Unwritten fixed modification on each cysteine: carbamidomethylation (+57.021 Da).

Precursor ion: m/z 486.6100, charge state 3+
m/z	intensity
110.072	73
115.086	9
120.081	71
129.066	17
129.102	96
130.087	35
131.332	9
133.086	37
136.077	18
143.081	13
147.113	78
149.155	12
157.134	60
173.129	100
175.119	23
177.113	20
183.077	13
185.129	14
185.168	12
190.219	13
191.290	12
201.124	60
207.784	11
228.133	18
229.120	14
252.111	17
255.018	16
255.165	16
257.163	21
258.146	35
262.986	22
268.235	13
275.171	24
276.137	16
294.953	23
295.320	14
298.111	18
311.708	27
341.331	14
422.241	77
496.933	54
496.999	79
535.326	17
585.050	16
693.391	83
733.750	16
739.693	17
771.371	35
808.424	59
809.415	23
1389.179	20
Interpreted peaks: [(147.113, "y1+"), (275.171, "y2+"), (422.241, "y3+"), (535.326, "y4+"), (693.391, "y6+"), (808.424, "y7+"), (129.102, "y1-H2O+"), (130.087, "y1-NH3+"), (257.163, "y2-H2O+"), (258.146, "y2-NH3+"), (110.072, "imm(H)"), (120.081, "imm(F)")]
Proposed sequence: HKTVALDGTLFQK
Posterior probability: 0.99
PTMs: none | Elemental formula: C66H108N18O19 | Precursor error: +3.0 ppm | Bonds covered: 6 of 12 | Protein: Structural maintenance of chromosomes protein 1A (SMC1A, Q14683) | Location: 636-648 | Stretches of unproven order: H1-L6, G8-T9

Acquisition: Sample species: Homo sapiens. Enzymatic digestion was performed using trypsin. Fragmentation | HCD.